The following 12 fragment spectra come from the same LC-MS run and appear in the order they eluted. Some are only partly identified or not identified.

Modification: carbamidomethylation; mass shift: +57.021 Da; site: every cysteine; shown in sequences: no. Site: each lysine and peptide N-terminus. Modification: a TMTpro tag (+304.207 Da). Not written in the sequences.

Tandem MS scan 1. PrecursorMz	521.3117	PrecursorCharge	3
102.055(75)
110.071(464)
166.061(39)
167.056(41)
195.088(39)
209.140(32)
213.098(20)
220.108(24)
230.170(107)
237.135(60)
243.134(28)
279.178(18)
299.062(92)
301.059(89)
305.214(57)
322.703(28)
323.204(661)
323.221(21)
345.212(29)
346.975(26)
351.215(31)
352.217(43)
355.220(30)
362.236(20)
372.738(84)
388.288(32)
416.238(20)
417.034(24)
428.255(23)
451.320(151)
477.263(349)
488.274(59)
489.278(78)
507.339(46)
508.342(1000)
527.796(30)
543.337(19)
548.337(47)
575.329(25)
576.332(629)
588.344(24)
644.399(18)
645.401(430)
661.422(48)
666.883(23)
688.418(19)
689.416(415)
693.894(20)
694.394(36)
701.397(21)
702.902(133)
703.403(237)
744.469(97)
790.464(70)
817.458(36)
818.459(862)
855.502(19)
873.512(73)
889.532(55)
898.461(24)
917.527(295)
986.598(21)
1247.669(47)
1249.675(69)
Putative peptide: GDVIEVHGK
Confidence: almost certain
Also possible: none found
Backbone bonds with an ion: 8 of 8
Protein: Alpha-crystallin B chain (Cryab, P23927)
Residues: 95-103
Termini: one end was not made by the enzyme
Labelled peaks: 102.055 is imm E; 110.071 is imm H; 195.088 is HG internal; 209.140 is VH-CO internal; 237.135 is VH internal; 243.134 is IE internal; 305.214 is whole tag; 323.204 is y3++; 362.236 is b1; 372.738 is y4++; 428.255 is y5-H2O++; 451.320 is y1; 477.263 is b2; 508.342 is y2; 527.796 is b7++; 543.337 is y7++; 548.337 is a3; 576.332 is b3; 645.401 is y3; 661.422 is a4; 689.416 is b4; 744.469 is y4; 790.464 is a5; 818.459 is b5; 855.502 is y5-H2O; 873.512 is y5; 889.532 is a6; 917.527 is b6; 986.598 is y6

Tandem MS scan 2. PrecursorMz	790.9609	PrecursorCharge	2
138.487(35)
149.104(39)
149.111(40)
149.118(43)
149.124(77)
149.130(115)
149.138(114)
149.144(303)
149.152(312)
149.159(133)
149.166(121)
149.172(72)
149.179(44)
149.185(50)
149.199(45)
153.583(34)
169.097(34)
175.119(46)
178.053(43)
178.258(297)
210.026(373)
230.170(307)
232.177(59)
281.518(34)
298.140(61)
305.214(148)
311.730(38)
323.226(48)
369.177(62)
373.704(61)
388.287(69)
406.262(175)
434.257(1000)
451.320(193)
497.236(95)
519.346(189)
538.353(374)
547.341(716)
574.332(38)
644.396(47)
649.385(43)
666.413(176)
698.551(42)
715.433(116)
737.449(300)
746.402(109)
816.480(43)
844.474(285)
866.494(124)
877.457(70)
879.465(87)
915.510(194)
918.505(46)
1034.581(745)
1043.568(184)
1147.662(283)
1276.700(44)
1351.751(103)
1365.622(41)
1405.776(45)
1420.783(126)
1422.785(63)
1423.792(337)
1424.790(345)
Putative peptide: ELPAEAQSK
Confidence: almost certain
Also possible: none found
Backbone bonds with an ion: 8 of 8
Protein: Pyruvate dehydrogenase E1 component subunit beta, mitochondrial (Pdhb, Q9D051)
Residues: 211-219
Termini: one end was not made by the enzyme
Labelled peaks: 169.097 is PA internal; 298.140 is PAE internal; 305.214 is whole tag; 369.177 is PAEA internal; 406.262 is a1; 434.257 is b1; 451.320 is y1; 497.236 is PAEAQ internal; 519.346 is a2; 538.353 is y2; 547.341 is b2; 574.332 is y8++; 644.396 is b3; 649.385 is y3-NH3; 666.413 is y3; 715.433 is b4; 737.449 is y4; 816.480 is a5; 844.474 is b5; 866.494 is y5; 915.510 is b6; 1034.581 is y7; 1043.568 is b7; 1147.662 is y8

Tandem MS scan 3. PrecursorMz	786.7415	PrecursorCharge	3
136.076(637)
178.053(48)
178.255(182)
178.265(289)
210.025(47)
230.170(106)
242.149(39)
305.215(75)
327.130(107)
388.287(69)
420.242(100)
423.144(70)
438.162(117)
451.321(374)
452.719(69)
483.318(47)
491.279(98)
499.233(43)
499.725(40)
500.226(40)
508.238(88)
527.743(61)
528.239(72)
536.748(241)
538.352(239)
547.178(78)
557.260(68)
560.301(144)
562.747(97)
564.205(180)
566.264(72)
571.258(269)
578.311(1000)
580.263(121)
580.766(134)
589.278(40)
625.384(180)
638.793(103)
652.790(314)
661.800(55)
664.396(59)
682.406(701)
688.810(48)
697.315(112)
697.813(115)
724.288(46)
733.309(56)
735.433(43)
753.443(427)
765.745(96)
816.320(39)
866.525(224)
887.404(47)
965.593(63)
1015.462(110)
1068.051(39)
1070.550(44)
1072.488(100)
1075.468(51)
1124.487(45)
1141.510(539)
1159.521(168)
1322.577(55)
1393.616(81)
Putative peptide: DASPD(-h2o)DQGSYAVIAGSSK
Confidence: about even
Also possible: DASPDD(-h2o)QGSYAVIAGSSK (about even)
These differ only in where the modification sits.
Protein: Myosin-binding protein C, cardiac-type (Mybpc3, O70468)
Residues: 70-87
Labelled peaks for the first candidate: 136.076 is imm Y; 242.149 is IAG internal; 305.215 is whole tag; 420.242 is b1; 438.162 is PD(-h2o)DQ internal; 451.321 is y1; 491.279 is b2; 538.352 is y2; 560.301 is b3-H2O; 578.311 is b3; 625.384 is y3; 664.396 is y4-H2O; 682.406 is y4; 735.433 is y5-H2O; 753.443 is y5; 866.525 is y6; 887.404 is b6; 965.593 is y7; 1015.462 is b7; 1072.488 is b8; 1141.510 is b9-H2O; 1159.521 is b9; 1322.577 is b10; 1393.616 is b11

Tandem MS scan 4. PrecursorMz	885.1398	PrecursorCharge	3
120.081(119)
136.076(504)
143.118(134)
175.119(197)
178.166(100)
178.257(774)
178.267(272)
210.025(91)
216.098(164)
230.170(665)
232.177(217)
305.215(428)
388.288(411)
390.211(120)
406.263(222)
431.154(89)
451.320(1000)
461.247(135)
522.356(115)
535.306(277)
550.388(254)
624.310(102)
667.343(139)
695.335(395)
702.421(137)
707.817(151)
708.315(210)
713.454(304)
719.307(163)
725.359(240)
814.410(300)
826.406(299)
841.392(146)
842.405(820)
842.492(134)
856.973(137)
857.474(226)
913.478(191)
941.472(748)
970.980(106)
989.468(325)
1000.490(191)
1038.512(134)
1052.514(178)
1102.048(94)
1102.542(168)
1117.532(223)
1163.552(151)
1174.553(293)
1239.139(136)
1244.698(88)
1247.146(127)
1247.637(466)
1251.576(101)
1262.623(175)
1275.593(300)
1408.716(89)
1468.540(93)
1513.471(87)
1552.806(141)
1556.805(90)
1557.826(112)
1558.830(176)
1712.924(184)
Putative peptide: TECFVPD(-h2o)DKEEYVK
Confidence: about even
Also possible: TECFVPDD(-h2o)KEEYVK (less likely)
These differ only in where the modification sits.
Protein: Myosin-6 (Myh6, Q02566)
Residues: 35-48
Labelled peaks for the first candidate: 120.081 is imm F; 136.076 is imm Y; 305.215 is whole tag; 406.263 is b1; 451.320 is y1; 535.306 is b2; 550.388 is y2; 667.343 is a3; 695.335 is b3; 702.421 is y6++; 713.454 is y3; 814.410 is a4; 842.405 is b4; 842.492 is y4; 856.973 is y9++; 857.474 is y9++ isotope; 913.478 is a5; 941.472 is b5; 970.980 is b11++; 1000.490 is PD(-h2o)DKEE internal; 1052.514 is b12++; 1102.048 is b13++; 1102.542 is b13++ isotope; 1117.532 is b7-H2O; 1712.924 is y9

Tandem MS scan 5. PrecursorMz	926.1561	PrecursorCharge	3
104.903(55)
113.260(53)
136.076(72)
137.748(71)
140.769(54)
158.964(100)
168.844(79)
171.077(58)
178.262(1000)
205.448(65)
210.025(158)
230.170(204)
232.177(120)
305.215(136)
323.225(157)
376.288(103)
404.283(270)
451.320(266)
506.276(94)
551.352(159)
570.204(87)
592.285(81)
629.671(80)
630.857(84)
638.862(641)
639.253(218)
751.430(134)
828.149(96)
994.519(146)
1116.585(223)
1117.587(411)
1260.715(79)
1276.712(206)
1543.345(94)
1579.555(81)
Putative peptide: VFAENEYGIGDPGETRDAVK with an M+1 precursor
Confidence: highly likely
Also possible: none found
Backbone bonds with an ion: 6 of 19
Protein: Titin (Ttn, A2ASS6)
Residues: 21649-21668
Labelled peaks: 136.076 is imm Y; 305.215 is whole tag; 376.288 is a1; 404.283 is b1; 451.320 is y1; 551.352 is b2; 638.862 is y9++; 751.430 is b4; 994.519 is b6; 1276.712 is y9

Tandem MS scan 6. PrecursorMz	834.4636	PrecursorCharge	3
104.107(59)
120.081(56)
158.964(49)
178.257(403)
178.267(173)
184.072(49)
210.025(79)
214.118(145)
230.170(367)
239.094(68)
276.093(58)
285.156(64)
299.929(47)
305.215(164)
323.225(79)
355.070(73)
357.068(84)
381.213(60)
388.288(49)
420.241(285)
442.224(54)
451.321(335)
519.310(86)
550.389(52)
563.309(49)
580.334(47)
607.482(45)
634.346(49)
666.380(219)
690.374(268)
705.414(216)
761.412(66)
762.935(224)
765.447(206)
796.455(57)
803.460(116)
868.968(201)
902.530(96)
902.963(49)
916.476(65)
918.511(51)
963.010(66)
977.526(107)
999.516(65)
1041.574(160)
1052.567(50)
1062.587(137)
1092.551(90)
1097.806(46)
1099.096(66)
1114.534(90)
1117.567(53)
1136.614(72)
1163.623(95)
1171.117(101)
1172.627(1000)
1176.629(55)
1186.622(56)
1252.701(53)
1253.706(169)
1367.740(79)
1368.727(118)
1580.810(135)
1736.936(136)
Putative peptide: DVFVPDDKEEFVK and a sodium ion in place of a proton (+21.982 Da), position not fixed by the fragments
Confidence: highly likely
Also possible: none found
Protein: Myosin-7 (Myh7, Q91Z83)
Residues: 36-48
Labelled peaks: 120.081 is imm F; 305.215 is whole tag; 420.241 is b1; 451.321 is y1; 519.310 is b2; 550.389 is y2; 666.380 is b3; 705.414 is y6++; 762.935 is b8++; 765.447 is b4; 868.968 is y9++; 902.963 is b10++; 918.511 is y10++; 977.526 is b6; 1041.574 is y12++; 1092.551 is b7; 1736.936 is y9

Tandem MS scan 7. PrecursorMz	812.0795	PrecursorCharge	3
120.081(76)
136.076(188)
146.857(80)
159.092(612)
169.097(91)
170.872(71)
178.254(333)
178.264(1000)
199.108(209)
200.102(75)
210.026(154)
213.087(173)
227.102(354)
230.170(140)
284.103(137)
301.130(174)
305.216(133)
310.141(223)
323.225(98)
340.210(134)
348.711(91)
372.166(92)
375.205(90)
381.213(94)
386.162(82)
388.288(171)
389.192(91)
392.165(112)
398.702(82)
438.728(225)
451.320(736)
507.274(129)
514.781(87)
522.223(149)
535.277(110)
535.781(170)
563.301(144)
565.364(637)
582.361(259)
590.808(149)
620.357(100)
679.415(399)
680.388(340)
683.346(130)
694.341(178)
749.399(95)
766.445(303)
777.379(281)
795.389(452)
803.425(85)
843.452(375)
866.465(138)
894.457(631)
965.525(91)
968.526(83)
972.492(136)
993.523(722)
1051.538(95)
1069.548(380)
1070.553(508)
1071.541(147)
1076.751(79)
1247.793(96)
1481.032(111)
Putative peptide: EEMTVVWNAPEYDGGK with an M+1 precursor
Confidence: more likely than not
Also possible: EEMTVVWN(deam)APEYDGGK (less likely)
Deamidation and a 13C precursor both add about 1 Da.
Protein: Titin (Ttn, A2ASS6)
Residues: 20199-20214
Labelled peaks for the first candidate: 136.076 is imm Y; 159.092 is imm W; 169.097 is AP internal; 199.108 is PE-CO internal; 227.102 is PE internal; 301.130 is WN internal; 305.216 is whole tag; 372.166 is WNA internal; 451.320 is y1; 535.277 is y7++; 535.781 is y7++ isotope; 563.301 is b2; 565.364 is y3; 680.388 is y4; 694.341 is b3; 777.379 is b4-H2O; 795.389 is b4; 843.452 is y5; 866.465 is a5; 894.457 is b5; 965.525 is a6; 972.492 is y6; 993.523 is b6; 1051.538 is y7-H2O; 1069.548 is y7; 1070.553 is y7 isotope

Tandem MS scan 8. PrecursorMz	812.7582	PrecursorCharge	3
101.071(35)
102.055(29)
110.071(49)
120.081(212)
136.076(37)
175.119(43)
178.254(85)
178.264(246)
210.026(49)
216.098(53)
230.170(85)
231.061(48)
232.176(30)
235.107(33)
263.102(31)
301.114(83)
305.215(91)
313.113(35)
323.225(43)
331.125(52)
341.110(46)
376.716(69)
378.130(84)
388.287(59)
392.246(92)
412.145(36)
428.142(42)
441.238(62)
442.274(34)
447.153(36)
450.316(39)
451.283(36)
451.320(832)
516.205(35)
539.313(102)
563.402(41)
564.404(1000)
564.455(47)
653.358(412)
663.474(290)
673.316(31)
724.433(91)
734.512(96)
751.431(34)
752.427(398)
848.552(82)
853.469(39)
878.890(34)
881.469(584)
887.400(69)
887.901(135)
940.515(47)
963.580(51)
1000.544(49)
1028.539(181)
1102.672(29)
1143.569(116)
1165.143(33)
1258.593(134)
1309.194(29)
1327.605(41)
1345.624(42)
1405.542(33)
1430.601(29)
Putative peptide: SFNVEFDDSQDNAVLK
Confidence: almost certain
Also possible: none found
Backbone bonds with an ion: 15 of 15
Termini: one end was not made by the enzyme
Labelled peaks: 101.071 is imm Q; 102.055 is imm E; 120.081 is imm F; 216.098 is SQ internal; 231.061 is DD internal; 235.107 is FD-CO internal; 263.102 is FD internal; 301.114 is DNA internal; 305.215 is whole tag; 313.113 is DSQ-H2O internal; 331.125 is DSQ internal; 378.130 is FDD internal; 392.246 is b1; 451.320 is y1; 539.313 is b2; 564.404 is y2; 653.358 is b3; 663.474 is y3; 724.433 is a4; 734.512 is y4; 752.427 is b4; 848.552 is y5; 853.469 is a5; 881.469 is b5; 963.580 is y6; 1000.544 is a6; 1028.539 is b6; 1143.569 is b7; 1258.593 is b8; 1327.605 is b9-H2O; 1345.624 is b9

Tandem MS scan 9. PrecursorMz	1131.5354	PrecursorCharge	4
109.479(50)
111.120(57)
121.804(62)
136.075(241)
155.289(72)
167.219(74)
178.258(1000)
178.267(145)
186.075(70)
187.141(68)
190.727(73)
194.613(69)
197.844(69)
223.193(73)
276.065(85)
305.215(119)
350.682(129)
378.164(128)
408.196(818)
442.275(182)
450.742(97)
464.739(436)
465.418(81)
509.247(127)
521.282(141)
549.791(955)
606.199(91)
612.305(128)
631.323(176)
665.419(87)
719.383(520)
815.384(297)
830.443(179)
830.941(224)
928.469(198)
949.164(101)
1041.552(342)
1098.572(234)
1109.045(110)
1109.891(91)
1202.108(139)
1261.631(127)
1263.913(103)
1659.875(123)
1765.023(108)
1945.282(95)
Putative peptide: HEEDLLGYYVDCCVAGTNM(ox)WEPCNHKPIGYNR with an M+1 precursor
Confidence: about even
Also possible: HEEDLLGYYVDCCVAGTNMW(ox)EPCNHKPIGYNR with an M+1 precursor (less likely)
These differ only in where the modification sits.
Protein: Myomesin 2 (Myom2, Q14BI5)
Residues: 637-668
Labelled peaks for the first candidate: 136.075 is imm Y; 276.065 is DC internal; 305.215 is whole tag; 350.682 is b3++; 378.164 is YVD internal; 408.196 is b4++; 442.275 is b1; 464.739 is b5++; 509.247 is y4; 521.282 is b6++; 549.791 is b7++; 631.323 is b8++; 719.383 is y6; 815.384 is b4; 830.443 is y11++; 830.941 is y11++ isotope; 928.469 is b5; 1041.552 is b6; 1098.572 is b7; 1261.631 is b8; 1659.875 is y11

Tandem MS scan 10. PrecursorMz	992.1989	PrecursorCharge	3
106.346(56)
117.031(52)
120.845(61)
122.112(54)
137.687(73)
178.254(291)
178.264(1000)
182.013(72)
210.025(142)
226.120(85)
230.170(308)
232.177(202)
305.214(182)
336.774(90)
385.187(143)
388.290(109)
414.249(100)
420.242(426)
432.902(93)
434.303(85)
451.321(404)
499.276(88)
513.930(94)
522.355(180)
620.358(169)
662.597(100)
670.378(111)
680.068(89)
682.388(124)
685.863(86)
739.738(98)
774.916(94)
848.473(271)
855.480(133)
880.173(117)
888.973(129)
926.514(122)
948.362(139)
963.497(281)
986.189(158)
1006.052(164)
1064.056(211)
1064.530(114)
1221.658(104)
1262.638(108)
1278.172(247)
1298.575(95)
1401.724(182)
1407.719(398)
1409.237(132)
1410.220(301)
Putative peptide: DLSIDDTSQIRVEAMGISSEAK with an M+1 precursor
Confidence: highly likely
Also possible: none found
Backbone bonds with an ion: 9 of 21
Protein: Titin (Ttn, A2ASS6)
Residues: 13778-13799
Labelled peaks: 305.214 is whole tag; 420.242 is b1; 451.321 is y1; 522.355 is y2; 620.358 is b3; 774.916 is b11++; 848.473 is b5; 888.973 is b13++; 963.497 is b6; 986.189 is prec-NH3+++; 1006.052 is y16++; 1064.530 is b7

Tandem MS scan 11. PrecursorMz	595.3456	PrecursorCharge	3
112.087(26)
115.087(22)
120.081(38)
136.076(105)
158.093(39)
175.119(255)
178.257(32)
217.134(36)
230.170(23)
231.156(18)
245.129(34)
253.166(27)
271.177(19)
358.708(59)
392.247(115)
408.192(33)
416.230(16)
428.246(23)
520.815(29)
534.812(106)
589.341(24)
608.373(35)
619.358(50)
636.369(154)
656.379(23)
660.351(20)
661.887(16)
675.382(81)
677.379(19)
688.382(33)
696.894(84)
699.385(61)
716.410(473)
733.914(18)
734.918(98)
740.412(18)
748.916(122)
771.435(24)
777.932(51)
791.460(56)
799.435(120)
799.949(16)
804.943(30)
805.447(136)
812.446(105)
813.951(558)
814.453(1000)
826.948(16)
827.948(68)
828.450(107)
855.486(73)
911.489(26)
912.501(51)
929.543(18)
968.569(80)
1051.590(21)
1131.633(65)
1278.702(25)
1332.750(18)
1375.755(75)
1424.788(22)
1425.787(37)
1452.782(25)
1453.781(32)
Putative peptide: SPFYLRPPSFLR
Confidence: almost certain
Also possible: none found
Backbone bonds with an ion: 8 of 11
Protein: Alpha-crystallin B chain (Cryab, P23927)
Residues: 45-56
Termini: one end was not made by the enzyme
Labelled peaks: 112.087 is imm R-NH3; 120.081 is imm F; 136.076 is imm Y; 158.093 is y1-NH3; 175.119 is y1; 217.134 is PF-CO internal; 245.129 is PF internal; 271.177 is y2-NH3; 358.708 is y6++; 392.247 is b1; 408.192 is PFY internal; 428.246 is y7-NH3++; 534.812 is b6++; 589.341 is prec-H2O+++; 608.373 is a3; 619.358 is y5; 636.369 is b3; 675.382 is b9++; 677.379 is PFYLR internal; 688.382 is y11-NH3++; 696.894 is y11++; 699.385 is y6-NH3; 716.410 is y6; 748.916 is b10++; 771.435 is a4; 799.435 is b4; 855.486 is y7-NH3; 968.569 is y8-NH3; 1051.590 is b6-NH3; 1131.633 is y9-NH3; 1278.702 is y10-NH3; 1375.755 is y11-NH3

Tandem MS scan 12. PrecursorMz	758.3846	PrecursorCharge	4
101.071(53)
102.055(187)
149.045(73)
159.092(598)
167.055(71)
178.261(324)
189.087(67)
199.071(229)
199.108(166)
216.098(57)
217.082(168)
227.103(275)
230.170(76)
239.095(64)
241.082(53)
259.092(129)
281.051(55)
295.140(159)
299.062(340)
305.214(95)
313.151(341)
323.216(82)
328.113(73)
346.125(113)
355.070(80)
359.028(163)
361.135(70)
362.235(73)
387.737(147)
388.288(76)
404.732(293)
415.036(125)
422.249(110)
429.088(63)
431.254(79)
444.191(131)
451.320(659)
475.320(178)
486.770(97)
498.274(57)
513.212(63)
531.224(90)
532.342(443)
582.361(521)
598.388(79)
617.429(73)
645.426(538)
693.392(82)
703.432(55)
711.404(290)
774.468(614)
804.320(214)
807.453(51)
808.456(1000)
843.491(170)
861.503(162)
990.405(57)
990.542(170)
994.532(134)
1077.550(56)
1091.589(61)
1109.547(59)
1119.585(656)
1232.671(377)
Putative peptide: GLGLESEELPSQMSSADWPEMK with an M+1 precursor
Confidence: almost certain
Also possible: none found
Backbone bonds with an ion: 14 of 21
Protein: Alpha-methylacyl-CoA racemase (Amacr, O09174)
Residues: 246-267
Labelled peaks: 101.071 is imm Q; 102.055 is imm E; 159.092 is imm W; 189.087 is ES-CO internal; 199.071 is ES-H2O internal; 199.108 is PE-CO internal; 216.098 is SQ internal; 217.082 is ES internal; 227.103 is PE internal; 241.082 is EE-H2O internal; 259.092 is EE internal; 295.140 is PSQ-H2O internal; 305.214 is whole tag; 313.151 is PSQ internal; 328.113 is ESE-H2O internal; 346.125 is ESE internal; 361.135 is SSAD internal; 362.235 is b1; 404.732 is y4++; 444.191 is PSQM internal; 451.320 is y1; 475.320 is b2; 531.224 is PSQMS internal; 532.342 is b3; 582.361 is y2; 617.429 is a4; 645.426 is b4; 693.392 is y3-H2O; 711.404 is y3; 774.468 is b5; 808.456 is y4; 843.491 is b6-H2O; 861.503 is b6; 990.542 is b7; 994.532 is y5; 1091.589 is a8; 1119.585 is b8; 1232.671 is b9

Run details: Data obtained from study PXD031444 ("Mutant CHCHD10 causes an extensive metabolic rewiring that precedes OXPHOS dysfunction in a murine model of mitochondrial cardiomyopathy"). organism=Mus musculus. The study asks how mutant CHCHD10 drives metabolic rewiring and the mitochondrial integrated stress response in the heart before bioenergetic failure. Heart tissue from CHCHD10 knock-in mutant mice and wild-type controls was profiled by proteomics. The sample: material: heart. Peptides were generated by digestion with trypsin. Instrument and fragmentation method: Orbitrap Fusion Lumos, HCD.